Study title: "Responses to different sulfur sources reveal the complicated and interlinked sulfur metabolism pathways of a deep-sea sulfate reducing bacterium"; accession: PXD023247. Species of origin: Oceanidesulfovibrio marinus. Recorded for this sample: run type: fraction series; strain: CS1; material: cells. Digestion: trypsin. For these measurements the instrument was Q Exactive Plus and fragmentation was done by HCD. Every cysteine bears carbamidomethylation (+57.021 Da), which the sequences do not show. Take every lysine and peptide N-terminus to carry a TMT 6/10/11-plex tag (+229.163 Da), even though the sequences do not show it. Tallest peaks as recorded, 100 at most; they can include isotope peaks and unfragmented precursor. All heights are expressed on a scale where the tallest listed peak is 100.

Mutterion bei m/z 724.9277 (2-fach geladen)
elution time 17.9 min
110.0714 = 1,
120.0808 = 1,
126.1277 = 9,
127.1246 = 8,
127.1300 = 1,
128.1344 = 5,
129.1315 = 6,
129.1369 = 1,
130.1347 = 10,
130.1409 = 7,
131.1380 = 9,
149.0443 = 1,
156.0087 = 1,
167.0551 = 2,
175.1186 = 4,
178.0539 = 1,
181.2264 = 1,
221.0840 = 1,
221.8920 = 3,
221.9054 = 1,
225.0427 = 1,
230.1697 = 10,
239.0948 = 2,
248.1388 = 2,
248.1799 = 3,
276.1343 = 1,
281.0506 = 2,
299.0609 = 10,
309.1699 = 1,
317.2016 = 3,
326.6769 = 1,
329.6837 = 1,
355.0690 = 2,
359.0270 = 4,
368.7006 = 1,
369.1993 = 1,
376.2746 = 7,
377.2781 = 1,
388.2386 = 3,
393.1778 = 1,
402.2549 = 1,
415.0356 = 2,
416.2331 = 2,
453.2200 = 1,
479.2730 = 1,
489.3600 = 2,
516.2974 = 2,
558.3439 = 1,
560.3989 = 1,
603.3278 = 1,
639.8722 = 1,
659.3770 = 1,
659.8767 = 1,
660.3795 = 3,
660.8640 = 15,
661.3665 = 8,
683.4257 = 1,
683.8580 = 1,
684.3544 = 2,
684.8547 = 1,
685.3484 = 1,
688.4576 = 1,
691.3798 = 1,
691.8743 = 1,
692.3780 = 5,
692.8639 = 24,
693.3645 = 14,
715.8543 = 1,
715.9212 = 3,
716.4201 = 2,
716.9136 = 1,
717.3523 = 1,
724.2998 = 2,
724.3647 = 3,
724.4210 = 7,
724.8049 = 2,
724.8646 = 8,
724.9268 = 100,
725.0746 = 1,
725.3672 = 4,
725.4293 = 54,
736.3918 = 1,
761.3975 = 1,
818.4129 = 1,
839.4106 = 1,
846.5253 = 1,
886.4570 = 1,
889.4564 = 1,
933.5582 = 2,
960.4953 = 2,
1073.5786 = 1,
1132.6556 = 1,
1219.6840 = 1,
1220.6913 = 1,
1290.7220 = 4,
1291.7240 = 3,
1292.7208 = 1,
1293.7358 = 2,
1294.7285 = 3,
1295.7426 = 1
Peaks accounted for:
376.27 → y1 +K
489.36 → y2 +L
560.40 → y3 +A
688.46 → y5 +GA
846.53 → y7 +GT
933.56 → y8 +S
1132.66 → y10 +AQ
317.20 → b1 +S
388.24 → b2 +A
516.30 → b3 +Q
603.33 → b4 +S
761.40 → b6 +GT
818.41 → b7 +G
889.46 → b8 +A
960.50 → b9 +A
1073.58 → b10 +L
715.92 → precursor-H2O^2
724.93 → precursor^2
230.17 → cleaved tag
126.13 → reporter
127.12 → reporter
127.13 → reporter
128.13 → reporter
129.13 → reporter
129.14 → reporter
130.13 → reporter
130.14 → reporter
131.14 → reporter
377.28 → y1 isotope
716.42 → precursor-H2O^2 isotope
725.43 → precursor^2 isotope
Top hit: SAQSGTGAALK
Probability correct: 99%
Mods: only the fixed ones | Formula: C56[13C]8H111N15[15N]2O20 | Calculated monoisotopic mass: 1447.8400 Da | Error: +0.6 ppm | Share of listed intensity explained: 58% | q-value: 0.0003 | Protein: CoB--CoM heterodisulfide reductase iron-sulfur subunit A family protein (DQK91_00235, A0A6P1ZKR0) | Location: 393-403 | Species: Oceanidesulfovibrio marinus | Precursor neutral mass: 1447.841 Da